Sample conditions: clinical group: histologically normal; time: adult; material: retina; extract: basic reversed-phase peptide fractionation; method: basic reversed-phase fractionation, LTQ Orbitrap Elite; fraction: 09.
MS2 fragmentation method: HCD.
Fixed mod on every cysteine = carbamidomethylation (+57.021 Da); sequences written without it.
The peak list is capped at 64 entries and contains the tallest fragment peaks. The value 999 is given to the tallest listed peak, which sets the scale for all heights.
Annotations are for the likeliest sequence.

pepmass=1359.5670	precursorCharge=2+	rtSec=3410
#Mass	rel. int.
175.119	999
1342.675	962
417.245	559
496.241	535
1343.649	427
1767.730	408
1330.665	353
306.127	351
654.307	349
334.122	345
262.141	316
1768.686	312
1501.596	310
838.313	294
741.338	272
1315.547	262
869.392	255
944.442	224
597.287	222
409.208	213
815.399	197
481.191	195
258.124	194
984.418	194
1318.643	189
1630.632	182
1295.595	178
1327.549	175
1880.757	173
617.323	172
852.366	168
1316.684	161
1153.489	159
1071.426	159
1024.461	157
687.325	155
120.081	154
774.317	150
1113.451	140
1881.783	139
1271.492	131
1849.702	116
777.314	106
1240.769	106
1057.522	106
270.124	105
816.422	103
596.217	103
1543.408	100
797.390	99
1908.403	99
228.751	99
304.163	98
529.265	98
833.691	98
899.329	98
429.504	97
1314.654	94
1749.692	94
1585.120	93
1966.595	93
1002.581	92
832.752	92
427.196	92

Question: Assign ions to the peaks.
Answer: 120.081: immonium F | 262.141: y2 | 270.124: b2-CH4SO | 306.127: a2 | 334.122: b2 | 409.208: y3 | 481.191: b3 | 496.241: y4 | 596.217: b4 | 597.287: y5 | 654.307: y6 | 741.338: y7 | 774.317: b6-CH4SO | 838.313: b6 | 852.366: y8-NH3 | 869.392: y8 | 984.418: y9 | 1024.461: b8-CH4SO | 1071.426: b8-NH3 | 1113.451: y10 | 1271.492: b10-NH3 | 1315.547: y12 | 1749.692: y16-H2O | 1767.730: y16 | 1849.702: b15

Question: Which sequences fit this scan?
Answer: M[+15.9949]WFDNQIHEADTTEDQSGTSFDK, probability 99%

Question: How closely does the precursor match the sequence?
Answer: The computed m/z is 1359.5667; the error is therefore +0.3 ppm.

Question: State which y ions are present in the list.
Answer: y2, y3, y4, y5, y6, y7, y8, y9, y10, y12 and y16.

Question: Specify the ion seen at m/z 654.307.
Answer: At m/z 654.307 the ion is y6, which denotes the last 6 residues (GTSFDK), charge 1+.